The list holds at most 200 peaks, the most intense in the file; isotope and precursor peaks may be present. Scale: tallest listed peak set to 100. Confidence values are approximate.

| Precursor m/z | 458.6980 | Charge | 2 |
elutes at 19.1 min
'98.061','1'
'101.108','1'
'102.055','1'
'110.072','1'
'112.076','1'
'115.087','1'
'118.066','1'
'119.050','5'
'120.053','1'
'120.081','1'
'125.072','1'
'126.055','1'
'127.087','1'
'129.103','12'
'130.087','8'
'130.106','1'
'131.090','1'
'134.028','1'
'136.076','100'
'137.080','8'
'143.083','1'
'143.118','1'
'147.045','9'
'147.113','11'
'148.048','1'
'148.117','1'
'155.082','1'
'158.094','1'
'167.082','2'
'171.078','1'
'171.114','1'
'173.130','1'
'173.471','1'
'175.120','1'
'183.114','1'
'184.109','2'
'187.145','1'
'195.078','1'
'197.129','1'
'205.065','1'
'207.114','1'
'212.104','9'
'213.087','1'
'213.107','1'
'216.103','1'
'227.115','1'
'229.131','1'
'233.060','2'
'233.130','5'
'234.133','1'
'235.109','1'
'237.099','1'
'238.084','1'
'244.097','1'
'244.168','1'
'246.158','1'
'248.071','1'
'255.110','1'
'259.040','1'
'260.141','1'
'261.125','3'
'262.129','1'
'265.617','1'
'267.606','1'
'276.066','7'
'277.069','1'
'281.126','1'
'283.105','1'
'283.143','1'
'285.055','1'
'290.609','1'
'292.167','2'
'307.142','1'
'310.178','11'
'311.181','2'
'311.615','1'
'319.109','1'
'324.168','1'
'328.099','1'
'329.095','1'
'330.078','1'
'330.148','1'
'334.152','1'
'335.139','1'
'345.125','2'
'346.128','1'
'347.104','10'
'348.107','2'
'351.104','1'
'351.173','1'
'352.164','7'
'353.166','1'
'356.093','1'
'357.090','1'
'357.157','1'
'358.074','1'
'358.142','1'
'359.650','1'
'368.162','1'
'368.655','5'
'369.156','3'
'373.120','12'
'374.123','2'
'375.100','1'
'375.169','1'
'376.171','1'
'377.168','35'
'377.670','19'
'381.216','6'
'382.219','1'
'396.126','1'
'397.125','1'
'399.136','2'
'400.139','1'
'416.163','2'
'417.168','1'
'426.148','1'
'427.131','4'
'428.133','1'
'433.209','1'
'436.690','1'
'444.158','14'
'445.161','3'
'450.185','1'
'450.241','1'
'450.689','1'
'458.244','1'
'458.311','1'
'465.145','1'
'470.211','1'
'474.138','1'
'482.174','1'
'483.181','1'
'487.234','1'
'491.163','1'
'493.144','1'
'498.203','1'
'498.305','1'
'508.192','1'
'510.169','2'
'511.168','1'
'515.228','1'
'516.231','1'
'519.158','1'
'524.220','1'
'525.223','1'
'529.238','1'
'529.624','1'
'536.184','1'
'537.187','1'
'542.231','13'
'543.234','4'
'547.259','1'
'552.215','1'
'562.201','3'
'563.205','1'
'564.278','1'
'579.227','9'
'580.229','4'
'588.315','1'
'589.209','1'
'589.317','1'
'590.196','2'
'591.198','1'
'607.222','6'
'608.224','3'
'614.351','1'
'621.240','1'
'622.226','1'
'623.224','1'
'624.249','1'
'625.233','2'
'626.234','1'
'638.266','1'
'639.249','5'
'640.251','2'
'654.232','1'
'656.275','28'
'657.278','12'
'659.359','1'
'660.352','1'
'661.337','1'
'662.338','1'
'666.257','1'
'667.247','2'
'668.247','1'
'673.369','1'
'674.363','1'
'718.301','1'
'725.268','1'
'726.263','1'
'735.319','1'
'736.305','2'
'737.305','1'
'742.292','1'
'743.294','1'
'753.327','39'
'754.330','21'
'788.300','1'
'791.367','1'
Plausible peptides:
1. YPNC[Carboxymethyl]AYK [99%]
Elemental formula: C41H57N9O13S
Mass error: +2.0 ppm
Bond coverage: 6 of 6
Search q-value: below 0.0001
Observed mass: 915.381 Da
Assignments: [(101.108, "immonium K"), (129.103, "y1-H2O"), (130.087, "y1-NH3"), (130.106, "y1-H2O isotope"), (131.090, "y1-NH3 isotope"), (136.076, "immonium Y"), (137.080, "immonium Y isotope"), (147.113, "y1"), (148.117, "y1 isotope"), (184.109, "internal PN-CO"), (205.065, "internal C[Carboxymethyl]A-CO"), (207.114, "internal AY-CO"), (212.104, "internal PN"), (213.107, "internal PN isotope"), (233.060, "internal C[Carboxymethyl]A"), (233.130, "a2"), (234.133, "a2 isotope"), (235.109, "internal AY"), (248.071, "internal NC[Carboxymethyl]-CO"), (261.125, "b2"), (262.129, "b2 isotope"), (276.066, "internal NC[Carboxymethyl]"), (277.069, "internal NC[Carboxymethyl] isotope"), (292.167, "y2-H2O"), (310.178, "y2"), (311.181, "y2 isotope"), (347.104, "internal NC[Carboxymethyl]A"), (348.107, "internal NC[Carboxymethyl]A isotope"), (357.157, "b3-H2O"), (358.142, "b3-NH3"), (368.655, "y6-NH3 2+"), (369.156, "y6-NH3 2+ isotope"), (373.120, "internal PNC[Carboxymethyl]"), (374.123, "internal PNC[Carboxymethyl] isotope"), (375.169, "b3"), (376.171, "b3 isotope"), (377.168, "y6 2+"), (377.670, "y6 2+ isotope"), (381.216, "y3"), (382.219, "y3 isotope"), (396.126, "internal C[Carboxymethyl]AY"), (444.158, "internal PNC[Carboxymethyl]A"), (445.161, "internal PNC[Carboxymethyl]A isotope"), (450.185, "prec-NH3 2+"), (450.689, "prec-NH3 2+ isotope"), (508.192, "a4"), (510.169, "internal NC[Carboxymethyl]AY"), (511.168, "internal NC[Carboxymethyl]AY isotope"), (519.158, "b4-NH3"), (524.220, "y4-H2O"), (525.223, "y4-H2O isotope"), (536.184, "b4"), (537.187, "b4 isotope"), (542.231, "y4"), (543.234, "y4 isotope"), (579.227, "a5"), (580.229, "a5 isotope"), (589.209, "b5-H2O"), (590.196, "b5-NH3"), (591.198, "b5-NH3 isotope"), (607.222, "b5"), (608.224, "b5 isotope"), (639.249, "y5-NH3"), (640.251, "y5-NH3 isotope"), (656.275, "y5"), (657.278, "y5 isotope"), (736.305, "y6-NH3"), (737.305, "y6-NH3 isotope"), (753.327, "y6"), (754.330, "y6 isotope")]

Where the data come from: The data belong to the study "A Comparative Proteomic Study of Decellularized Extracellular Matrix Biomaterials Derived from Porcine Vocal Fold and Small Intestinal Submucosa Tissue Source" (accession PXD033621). The sample was taken from Sus scrofa. The sample: material: vocal fold; treatment: decellularized. The digest was prepared with trypsin. The measurements were made on Orbitrap Fusion.